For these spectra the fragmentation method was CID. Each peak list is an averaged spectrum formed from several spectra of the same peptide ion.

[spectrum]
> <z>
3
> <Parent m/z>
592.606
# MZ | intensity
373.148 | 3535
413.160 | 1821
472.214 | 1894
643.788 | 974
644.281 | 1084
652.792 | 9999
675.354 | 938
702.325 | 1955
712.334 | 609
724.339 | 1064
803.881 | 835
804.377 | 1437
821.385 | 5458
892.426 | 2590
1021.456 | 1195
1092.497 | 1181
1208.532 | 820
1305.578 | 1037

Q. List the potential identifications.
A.
- GEWVPDAEAPYYNHK (0.99)

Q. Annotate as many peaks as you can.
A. 724.339 y5 | 821.385 y6 | 892.426 y7 | 1021.456 y8 | 1092.497 y9 | 652.792 y11²⁺ | 702.325 y12²⁺ | 373.148 b3 | 472.214 b4 | 643.788 y11-H2O²⁺ | 644.281 y11-NH3²⁺ | 413.160 PDAE internal

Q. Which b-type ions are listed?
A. b3 and b4.